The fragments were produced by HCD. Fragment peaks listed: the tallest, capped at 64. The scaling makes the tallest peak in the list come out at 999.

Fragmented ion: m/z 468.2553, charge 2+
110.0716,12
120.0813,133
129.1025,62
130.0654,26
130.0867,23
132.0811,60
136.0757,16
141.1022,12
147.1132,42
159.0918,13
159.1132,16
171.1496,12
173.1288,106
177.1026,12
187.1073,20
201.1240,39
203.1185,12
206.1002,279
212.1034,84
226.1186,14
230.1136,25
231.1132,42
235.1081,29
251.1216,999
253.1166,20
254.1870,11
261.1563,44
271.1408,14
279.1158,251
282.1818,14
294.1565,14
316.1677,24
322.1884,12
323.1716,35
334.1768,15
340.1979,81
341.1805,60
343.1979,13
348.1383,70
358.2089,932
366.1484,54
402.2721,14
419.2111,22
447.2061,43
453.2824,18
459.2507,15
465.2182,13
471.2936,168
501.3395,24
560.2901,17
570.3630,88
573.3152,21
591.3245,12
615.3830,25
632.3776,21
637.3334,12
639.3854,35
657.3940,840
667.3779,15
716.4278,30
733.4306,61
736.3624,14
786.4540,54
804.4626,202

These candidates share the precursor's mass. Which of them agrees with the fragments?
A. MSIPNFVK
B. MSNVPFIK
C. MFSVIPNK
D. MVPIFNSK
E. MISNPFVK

Which one? C, MFSVIPNK.

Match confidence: secure, 99%
Assignments: immonium F = 120.0813 | y1-H2O = 129.1025 | y1-NH3 = 130.0867 | y1 = 147.1132 | int. SV-CO = 159.1132 | int. SV = 187.1073 | int. PN = 212.1034 | int. FS = 235.1081 | a2 = 251.1216 | y2 = 261.1563 | b2 = 279.1158 | int. FSV-H2O = 316.1677 | int. FSV = 334.1768 | y3-H2O = 340.1979 | y3-NH3 = 341.1805 | b3-H2O = 348.1383 | y3 = 358.2089 | b3 = 366.1484 | b4-H2O = 447.2061 | y4-H2O = 453.2824 | p-H2O(2+) = 459.2507 | b4 = 465.2182 | y4 = 471.2936 | b5-H2O = 560.2901 | y5 = 570.3630 | y6-H2O = 639.3854 | y6 = 657.3940 | y7-H2O = 786.4540 | y7 = 804.4626